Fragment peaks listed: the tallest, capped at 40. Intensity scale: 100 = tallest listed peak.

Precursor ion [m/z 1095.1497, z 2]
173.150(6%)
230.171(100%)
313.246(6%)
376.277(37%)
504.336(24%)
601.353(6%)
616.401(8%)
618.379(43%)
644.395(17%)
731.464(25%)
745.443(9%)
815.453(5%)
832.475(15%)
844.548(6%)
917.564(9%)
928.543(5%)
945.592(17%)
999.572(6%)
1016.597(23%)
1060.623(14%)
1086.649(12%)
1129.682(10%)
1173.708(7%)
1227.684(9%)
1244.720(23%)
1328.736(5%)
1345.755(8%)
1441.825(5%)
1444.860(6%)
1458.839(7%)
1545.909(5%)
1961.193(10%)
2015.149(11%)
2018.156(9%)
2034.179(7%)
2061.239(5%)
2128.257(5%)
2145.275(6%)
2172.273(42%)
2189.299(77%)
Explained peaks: {"376.28": "y1", "504.34": "y2", "618.38": "y3", "731.46": "y4", "844.55": "y5", "945.59": "y6", "1060.62": "y7", "1173.71": "y8", "1444.86": "y11", "1545.91": "y12", "2061.24": "y15", "644.40": "b4", "745.44": "b5", "832.48": "b6", "1016.60": "b8", "1129.68": "b9", "1244.72": "b10", "1345.76": "b11", "1458.84": "b12", "601.35": "y3-NH3", "815.45": "b6-NH3", "999.57": "b8-NH3", "1227.68": "b10-NH3", "1328.74": "b11-NH3", "1441.83": "b12-NH3", "616.40": "a4", "1086.65": "parent-NH3++", "2189.30": "parent", "230.17": "cleaved tag"}
Leading candidate: QTGK(+229.16)TSIAIDTIINQK(+229.16) - 0.99
Mods: a TMT 6/10/11-plex tag on K4 and a TMT 6/10/11-plex tag on K16
Chemical formula: C90[13C]8H171N23[15N]2O30
Precursor error: +0.7 ppm
Backbone bonds with an ion: 12 of 15
Protein match: ATP synthase F(1) complex subunit alpha, mitochondrial (ATP5F1A, P25705)
Protein positions: 215-230
Protein's organism: Homo sapiens
Measured neutral mass: 2188.285 Da
Order not shown by the fragments: T2-K4, I7-A8

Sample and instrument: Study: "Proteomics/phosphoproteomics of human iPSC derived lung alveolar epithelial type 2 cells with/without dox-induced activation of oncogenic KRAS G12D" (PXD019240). The sample analysed here came from Homo sapiens. Recorded for this sample: strain: iPSC line with NKX2-1 GFP and SFTPC tdTomato reporters; material: iPSC-derived alveolar epithelial type 2 cells; genotype: doxycycline-inducible KRAS G12D in AAVS1; extract: whole proteome; tmt mix: doxycycline vs vehicle. For digestion, trypsin was used. Mass spectrometer: Q Exactive HF-X. Where isotope peaks gave a fragment's charge, it was converted to its singly charged m/z.